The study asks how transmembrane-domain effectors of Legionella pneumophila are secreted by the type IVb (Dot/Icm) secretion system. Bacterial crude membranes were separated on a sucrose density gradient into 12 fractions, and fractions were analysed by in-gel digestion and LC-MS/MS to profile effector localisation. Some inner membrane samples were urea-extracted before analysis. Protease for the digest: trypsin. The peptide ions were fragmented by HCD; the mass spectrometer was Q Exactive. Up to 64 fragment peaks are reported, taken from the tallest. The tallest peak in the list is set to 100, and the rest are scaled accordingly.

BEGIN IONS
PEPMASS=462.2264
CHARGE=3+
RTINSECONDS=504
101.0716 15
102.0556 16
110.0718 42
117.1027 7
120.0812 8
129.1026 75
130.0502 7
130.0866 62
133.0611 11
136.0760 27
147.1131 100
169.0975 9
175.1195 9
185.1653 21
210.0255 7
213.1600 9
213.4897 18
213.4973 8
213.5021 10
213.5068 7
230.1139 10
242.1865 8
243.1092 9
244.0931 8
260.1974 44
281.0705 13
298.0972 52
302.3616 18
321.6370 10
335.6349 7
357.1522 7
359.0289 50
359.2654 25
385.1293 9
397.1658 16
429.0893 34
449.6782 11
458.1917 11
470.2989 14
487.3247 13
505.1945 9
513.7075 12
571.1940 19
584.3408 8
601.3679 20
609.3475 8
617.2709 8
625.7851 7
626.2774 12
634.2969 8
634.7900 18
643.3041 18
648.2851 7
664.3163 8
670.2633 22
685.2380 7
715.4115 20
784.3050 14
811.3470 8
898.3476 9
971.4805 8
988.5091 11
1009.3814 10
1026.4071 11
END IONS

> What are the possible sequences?
VC[Carbamidomethyl]HSGENNQVIK [firm, 99%]

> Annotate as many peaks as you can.
immonium Q at 101.0716, immonium E at 102.0556, immonium H at 110.0718, y1-H2O+ at 129.1026, y1-NH3+ at 130.0866, y1+ at 147.1131, int(VI-CO) at 185.1653, int(VI) at 213.1600, y2-H2O+ at 242.1865, int(NQ) at 243.1092, int(EN) at 244.0931, y2+ at 260.1974, int(C[Carbamidomethyl]H) at 298.0972, b6++ at 335.6349, int(NNQ) at 357.1522, y3+ at 359.2654, int(C[Carbamidomethyl]HS) at 385.1293, b3+ at 397.1658, b8++ at 449.6782, y4-NH3+ at 470.2989, y4+ at 487.3247, b9-NH3++ at 505.1945, b9++ at 513.7075, y5-NH3+ at 584.3408, y5+ at 601.3679, y11-H2O++ at 634.2969, y11-NH3++ at 634.7900, y11++ at 643.3041, b6+ at 670.2633, y6+ at 715.4115, b7+ at 784.3050, b8+ at 898.3476, y9-NH3+ at 971.4805, y9+ at 988.5091, b9-NH3+ at 1009.3814, b9+ at 1026.4071

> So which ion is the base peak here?
Ion y1+ is the peak at m/z 147.1131: the last residue (K), charge 1+.

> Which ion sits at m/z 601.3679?
m/z 601.3679 = y5+; the last 5 residues (NQVIK), charge 1+.

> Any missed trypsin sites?
Count: 0.

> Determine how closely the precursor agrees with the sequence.
Calculated m/z 462.2261 implies an error of +0.6 ppm.